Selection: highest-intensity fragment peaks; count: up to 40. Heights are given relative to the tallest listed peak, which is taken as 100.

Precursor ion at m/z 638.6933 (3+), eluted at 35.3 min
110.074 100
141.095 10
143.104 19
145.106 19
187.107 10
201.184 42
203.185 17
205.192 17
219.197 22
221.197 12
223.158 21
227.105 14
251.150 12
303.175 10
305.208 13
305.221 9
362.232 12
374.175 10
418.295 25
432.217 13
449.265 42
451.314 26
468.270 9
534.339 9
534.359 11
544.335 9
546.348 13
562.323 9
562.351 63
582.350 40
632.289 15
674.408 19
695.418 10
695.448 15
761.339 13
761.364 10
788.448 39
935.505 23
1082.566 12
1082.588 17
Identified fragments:
110.07 → Imm-H
251.15 → internal-HI
362.23 → b(1)
449.27 → b(2)
451.31 → y(1)
534.36 → a(3)
544.34 → b(3)-H2O
562.35 → b(3)
582.35 → y(2)
695.45 → y(3)
788.45 → b(5)
935.51 → b(6)
1082.59 → b(7)
ID: [iTRAQ8plex]-GSIPEFFHIMK[iTRAQ8plex] (firm)
Modified residues: an iTRAQ 8-plex tag on the N-terminus and an iTRAQ 8-plex tag on K11; Formula: C76[13C]14H140N20[15N]2O21S; Calculated mass: 1913.0694 Da; Precursor mass error: -5.9 ppm; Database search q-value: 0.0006; From protein: L-aminoadipate-semialdehyde dehydrogenase-phosphopantetheinyl transferase (AASDHPPT, A0ABI7XSC1); Species: Felis catus; Observed mass: 1913.058 Da; Order taken from the database: P4-E5

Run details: The analysed material came from Felis catus. Sample conditions: time: 7 days post-infection. For digestion, trypsin was used. The instrument was TripleTOF 5600.